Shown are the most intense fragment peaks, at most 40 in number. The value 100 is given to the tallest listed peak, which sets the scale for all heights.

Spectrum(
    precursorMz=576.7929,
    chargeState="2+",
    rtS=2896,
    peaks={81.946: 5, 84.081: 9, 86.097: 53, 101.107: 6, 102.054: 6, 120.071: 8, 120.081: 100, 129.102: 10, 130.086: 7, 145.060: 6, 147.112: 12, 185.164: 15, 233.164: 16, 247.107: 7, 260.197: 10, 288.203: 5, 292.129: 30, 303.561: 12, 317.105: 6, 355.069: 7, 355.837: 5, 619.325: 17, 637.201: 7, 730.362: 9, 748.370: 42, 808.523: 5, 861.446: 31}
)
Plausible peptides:
1. SGFIETEELK	99%
Modified residues: none; Elemental formula: C51H81N11O19; Error: +0.2 ppm; Intensity explained: 78%; From protein: Calbindin (CALB1, P04467); Species: Bos taurus; Peptide ends: one end was not made by the enzyme; Order not shown by the fragments: S1-G2, T6-E8
Identified fragments:
Imm-K-NH3	84.08
Imm-L/I	86.10
Imm-K	101.11
Imm-E	102.05
Imm-F	120.08
y1-H2O	129.10
y1-NH3	130.09
b2	145.06
y1	147.11
y2	260.20
b3	292.13
y5	619.33
y6-H2O	730.36
y6	748.37
y7	861.45

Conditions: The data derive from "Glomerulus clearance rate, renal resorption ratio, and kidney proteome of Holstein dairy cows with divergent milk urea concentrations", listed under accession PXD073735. The specimen is from Bos taurus. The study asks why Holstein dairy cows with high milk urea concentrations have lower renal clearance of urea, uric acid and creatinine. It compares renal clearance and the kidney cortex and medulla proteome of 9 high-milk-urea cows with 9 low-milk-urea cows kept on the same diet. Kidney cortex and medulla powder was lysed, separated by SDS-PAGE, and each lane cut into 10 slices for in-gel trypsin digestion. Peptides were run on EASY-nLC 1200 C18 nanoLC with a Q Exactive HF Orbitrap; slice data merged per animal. Recorded for this sample: strain: German Holstein; material: kidney cortex and medulla; medium: total mixed ration, 15% crude protein. The peptides come from proteins digested with trypsin. MS/MS acquired on Q Exactive HF.